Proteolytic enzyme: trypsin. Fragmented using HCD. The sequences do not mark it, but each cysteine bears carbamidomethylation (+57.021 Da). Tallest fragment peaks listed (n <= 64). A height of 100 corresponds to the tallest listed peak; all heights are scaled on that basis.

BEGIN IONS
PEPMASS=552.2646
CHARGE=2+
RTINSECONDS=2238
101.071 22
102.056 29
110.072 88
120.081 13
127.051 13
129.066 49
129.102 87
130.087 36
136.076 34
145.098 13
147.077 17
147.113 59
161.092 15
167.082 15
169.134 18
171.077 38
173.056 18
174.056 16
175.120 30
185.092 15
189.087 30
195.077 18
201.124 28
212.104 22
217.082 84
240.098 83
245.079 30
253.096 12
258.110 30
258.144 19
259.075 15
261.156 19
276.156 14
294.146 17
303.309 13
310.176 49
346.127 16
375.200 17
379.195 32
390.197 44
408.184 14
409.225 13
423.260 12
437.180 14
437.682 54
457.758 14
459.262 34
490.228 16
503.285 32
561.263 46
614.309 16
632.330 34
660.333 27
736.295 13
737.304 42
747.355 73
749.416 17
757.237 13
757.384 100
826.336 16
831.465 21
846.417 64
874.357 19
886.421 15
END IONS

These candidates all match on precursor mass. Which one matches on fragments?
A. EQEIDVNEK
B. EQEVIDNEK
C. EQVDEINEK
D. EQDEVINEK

EQVDEINEK (C).

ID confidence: 0.99
Annotation:
101.071  immonium Q
102.056  a1
129.102  y1-18
130.087  y1-17
147.113  y1
240.098  b2-18
258.110  b2
258.144  y2-18
276.156  y2
390.197  y3
503.285  y4
614.309  y5-18
632.330  y5
747.355  y6
846.417  y7